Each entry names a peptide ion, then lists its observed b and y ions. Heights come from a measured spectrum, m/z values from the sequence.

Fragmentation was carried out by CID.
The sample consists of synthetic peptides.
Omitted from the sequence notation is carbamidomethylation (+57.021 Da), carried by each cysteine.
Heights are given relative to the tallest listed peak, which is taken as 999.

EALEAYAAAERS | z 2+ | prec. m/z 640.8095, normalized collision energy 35
201.087 15 b(2)+
262.151 54 y(2)+
314.171 67 b(3)+
384.188 3 y(7)++
391.194 127 y(3)+
443.214 41 b(4)+
462.231 253 y(4)+
484.228 6 y(9)++
514.251 83 b(5)+
533.268 257 y(5)+
540.770 50 y(10)++
588.288 999 b(11)++
604.305 270 y(6)+
677.314 93 b(6)+
748.351 114 b(7)+
767.368 281 y(7)+
819.388 129 b(8)+
838.405 210 y(8)+
890.425 80 b(9)+
967.448 101 y(9)+
1019.468 58 b(10)+
1080.532 29 y(10)+
1151.569 1 y(11)+
1175.569 2 b(11)+

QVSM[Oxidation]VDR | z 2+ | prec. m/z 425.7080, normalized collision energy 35
175.119 538 y(1)+
228.134 212 b(2)+
268.628 124 y(4)++
290.146 728 y(2)+
312.145 937 y(5)++
315.166 391 b(3)+
389.214 999 y(3)+
536.250 132 y(4)+
561.270 518 b(5)+
623.282 802 y(5)+
676.297 123 b(6)+
722.350 179 y(6)+

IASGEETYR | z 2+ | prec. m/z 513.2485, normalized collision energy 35
175.119 11 y(1)+
185.128 174 b(2)+
272.160 44 b(3)+
329.182 7 b(4)+
338.182 30 y(2)+
349.161 4 y(5)++
421.188 167 y(7)++
439.230 50 y(3)+
456.707 38 y(8)++
458.225 36 b(5)+
568.273 117 y(4)+
587.267 21 b(6)+
688.315 15 b(7)+
697.315 39 y(5)+
754.337 122 y(6)+
841.369 999 y(7)+
851.378 12 b(8)+
912.406 102 y(8)+